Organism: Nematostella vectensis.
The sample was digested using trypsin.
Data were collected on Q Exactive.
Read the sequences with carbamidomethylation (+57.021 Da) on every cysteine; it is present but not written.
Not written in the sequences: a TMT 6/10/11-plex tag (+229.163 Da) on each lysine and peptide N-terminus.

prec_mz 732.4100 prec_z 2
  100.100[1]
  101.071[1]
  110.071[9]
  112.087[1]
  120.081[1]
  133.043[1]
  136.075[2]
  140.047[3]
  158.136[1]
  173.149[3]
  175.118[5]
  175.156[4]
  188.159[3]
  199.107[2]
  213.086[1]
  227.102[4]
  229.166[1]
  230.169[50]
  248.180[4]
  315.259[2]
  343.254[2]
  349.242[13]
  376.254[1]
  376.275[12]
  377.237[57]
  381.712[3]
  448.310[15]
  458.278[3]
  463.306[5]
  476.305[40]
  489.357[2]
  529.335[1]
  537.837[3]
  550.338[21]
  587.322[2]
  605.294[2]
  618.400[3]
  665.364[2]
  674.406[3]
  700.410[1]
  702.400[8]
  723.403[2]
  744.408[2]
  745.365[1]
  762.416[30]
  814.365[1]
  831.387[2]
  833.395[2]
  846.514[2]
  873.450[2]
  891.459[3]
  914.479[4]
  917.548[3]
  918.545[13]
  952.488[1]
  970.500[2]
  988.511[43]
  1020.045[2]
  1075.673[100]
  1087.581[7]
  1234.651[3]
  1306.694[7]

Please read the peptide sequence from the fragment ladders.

The neutral mass of the precursor (m/z 732.4100, 2+) is 1462.805 Da.

y ions in order from the C-terminus, measured from water plus a proton (19.018):
y1 376.275: +357.257 = K(+229.16)
y2 463.306: +87.031 = S
y3 550.338: +87.032 = S
y4 665.364: +115.026 = D
y5 762.416: +97.052 = P
y6 891.459: +129.043 = E
y7 988.511: +97.052 = P
y8 1087.581: +99.070 = V
What remains between the final y ion and the whole peptide (MH+)? 376.23 = F with the terminal +229.16

For the b series, read from the N-terminus and start from a proton (1.007):
b1 377.237: +376.230 = F with the terminal +229.16
b2 476.305: +99.068 = V
b4 702.400: +226.095 = a gap (could be E + P, in either order)
b6 914.479: +212.079 = a gap (could be D + P, in either order)
The last b ion falls 531.32 short of MH+ minus water, which corresponds to a gap of unknown composition

The peptide FVPEPDSSK is the match, with a theoretical mass of 1462.807 Da.

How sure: 99%
What each peak is: 120.08 imm(F), 199.11 PE-CO internal, 213.09 PD internal, 227.10 PE internal, 230.17 cleaved tag, 349.24 a1, 376.28 y1, 377.24 b1, 381.71 y5²⁺, 448.31 a2, 463.31 y2, 476.31 b2, 550.34 y3, 665.36 y4, 674.41 a4, 702.40 b4, 723.40 p-H2O²⁺, 744.41 y5-H2O, 762.42 y5, 873.45 y6-H2O, 891.46 y6, 914.48 b6, 970.50 y7-H2O, 988.51 y7, 1087.58 y8